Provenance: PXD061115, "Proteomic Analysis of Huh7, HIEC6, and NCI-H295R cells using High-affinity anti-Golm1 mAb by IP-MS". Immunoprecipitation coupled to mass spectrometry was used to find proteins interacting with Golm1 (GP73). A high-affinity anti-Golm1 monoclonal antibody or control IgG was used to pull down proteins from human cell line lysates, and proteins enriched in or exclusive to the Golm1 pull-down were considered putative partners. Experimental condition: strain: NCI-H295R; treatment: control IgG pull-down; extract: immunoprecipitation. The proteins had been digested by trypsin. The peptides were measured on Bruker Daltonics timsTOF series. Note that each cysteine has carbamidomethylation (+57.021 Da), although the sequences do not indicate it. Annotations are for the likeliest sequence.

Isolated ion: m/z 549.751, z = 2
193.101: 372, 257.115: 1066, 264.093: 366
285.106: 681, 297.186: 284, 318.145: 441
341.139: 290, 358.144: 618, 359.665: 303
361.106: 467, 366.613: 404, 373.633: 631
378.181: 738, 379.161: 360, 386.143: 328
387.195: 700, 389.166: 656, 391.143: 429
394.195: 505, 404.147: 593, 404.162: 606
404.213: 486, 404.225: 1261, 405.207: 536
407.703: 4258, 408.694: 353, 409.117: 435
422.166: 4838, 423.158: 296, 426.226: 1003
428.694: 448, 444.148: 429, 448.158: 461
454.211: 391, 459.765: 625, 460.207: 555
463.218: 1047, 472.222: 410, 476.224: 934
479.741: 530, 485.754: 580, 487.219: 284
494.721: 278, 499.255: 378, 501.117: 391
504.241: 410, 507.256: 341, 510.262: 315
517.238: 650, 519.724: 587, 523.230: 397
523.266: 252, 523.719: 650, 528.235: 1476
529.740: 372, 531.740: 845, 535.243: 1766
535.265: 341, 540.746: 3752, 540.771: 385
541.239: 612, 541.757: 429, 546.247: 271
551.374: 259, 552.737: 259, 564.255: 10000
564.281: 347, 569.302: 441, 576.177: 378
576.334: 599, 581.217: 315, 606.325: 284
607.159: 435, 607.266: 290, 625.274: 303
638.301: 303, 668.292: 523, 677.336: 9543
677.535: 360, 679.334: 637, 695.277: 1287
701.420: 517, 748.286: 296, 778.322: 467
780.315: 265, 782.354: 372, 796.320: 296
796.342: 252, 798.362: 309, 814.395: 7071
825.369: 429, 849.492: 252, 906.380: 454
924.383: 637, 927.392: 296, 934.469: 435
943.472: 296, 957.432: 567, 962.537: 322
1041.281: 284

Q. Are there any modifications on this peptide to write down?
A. Yep: an acetaldehyde adduct on the N-terminus.

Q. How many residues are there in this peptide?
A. 8 residues in total.

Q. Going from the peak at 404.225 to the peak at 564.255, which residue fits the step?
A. The distance between the peaks is 160.030, which fits the residue mass of cysteine (C) with carbamidomethylation, 160.031.

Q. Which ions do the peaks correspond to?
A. 257.115 a2, 285.106 b2, 387.195 y3-NH3, 404.147 b3-H2O, 404.225 y3, 407.703 y6(2+), 422.166 b3, 463.218 y7-H2O(2+), 472.222 y7(2+), 507.256 a4, 517.238 b4-H2O, 535.243 b4, 540.746 parent-H2O(2+), 541.239 parent-NH3(2+), 546.247 y4-H2O, 564.255 y4, 677.336 y5, 695.277 b5, 778.322 b6-H2O, 796.320 b6, 814.395 y6, 906.380 b7-H2O, 924.383 b7

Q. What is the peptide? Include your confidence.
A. (+26.02)-EEHLCTQR
Est. probability: 85%
Alternatives: anything else, 15%

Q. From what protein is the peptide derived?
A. Isoform 2 of Tropomyosin alpha-3 chain (TPM3, P06753-2), residues 229 to 236.